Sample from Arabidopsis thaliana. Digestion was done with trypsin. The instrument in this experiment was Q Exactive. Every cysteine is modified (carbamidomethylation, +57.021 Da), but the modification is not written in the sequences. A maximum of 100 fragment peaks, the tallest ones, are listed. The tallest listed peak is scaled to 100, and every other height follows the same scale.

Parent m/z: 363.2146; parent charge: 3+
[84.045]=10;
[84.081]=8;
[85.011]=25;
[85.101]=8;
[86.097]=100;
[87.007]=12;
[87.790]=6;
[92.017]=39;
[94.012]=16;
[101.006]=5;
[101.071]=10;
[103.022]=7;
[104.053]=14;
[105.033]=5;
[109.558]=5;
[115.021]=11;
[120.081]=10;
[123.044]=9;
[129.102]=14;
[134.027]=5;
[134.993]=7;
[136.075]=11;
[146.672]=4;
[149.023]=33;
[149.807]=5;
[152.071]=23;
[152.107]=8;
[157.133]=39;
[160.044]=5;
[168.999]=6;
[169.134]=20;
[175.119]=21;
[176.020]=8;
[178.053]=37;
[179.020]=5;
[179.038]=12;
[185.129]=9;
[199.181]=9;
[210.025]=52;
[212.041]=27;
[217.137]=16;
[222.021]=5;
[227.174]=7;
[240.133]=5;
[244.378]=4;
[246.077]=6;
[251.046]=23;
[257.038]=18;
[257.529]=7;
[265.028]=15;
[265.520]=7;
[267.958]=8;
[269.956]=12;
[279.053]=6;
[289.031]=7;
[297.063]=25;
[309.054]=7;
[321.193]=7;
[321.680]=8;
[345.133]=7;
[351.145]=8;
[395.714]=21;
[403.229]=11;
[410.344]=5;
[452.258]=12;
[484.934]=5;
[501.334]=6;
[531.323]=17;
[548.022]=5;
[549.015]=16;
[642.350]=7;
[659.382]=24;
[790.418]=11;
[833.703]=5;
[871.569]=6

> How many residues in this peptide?
The peptide is 9 residues long.

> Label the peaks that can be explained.
175.119 [y_1], 403.229 [y_3], 531.323 [y_4], 659.382 [y_5], 790.418 [y_6], 395.714 [y_6++], 452.258 [y_7++], 185.129 [b_2], 642.350 [y_5-NH3], 321.193 [y_5-H2O++], 321.680 [y_5-NH3++], 157.133 [a_2], 84.045 [immonium Q-NH3], 84.081 [immonium K-NH3], 86.097 [immonium L/I], 101.071 [immonium Q], 104.053 [immonium M]

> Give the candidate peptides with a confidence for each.
1. ALLMQKLDR: near certain, 99%

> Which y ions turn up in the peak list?
y1, y3, y4, y5, y6 and y7.

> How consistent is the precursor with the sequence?
The calculated m/z equals 363.2146; accordingly, the error equals 0.0 ppm.

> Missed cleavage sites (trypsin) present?
1, C-terminal to K6.

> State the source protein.
Splicing factor, CC1-like protein (At2g16940, F4ILE1), residues 443 to 451; it is shared, with other genes numbering 3.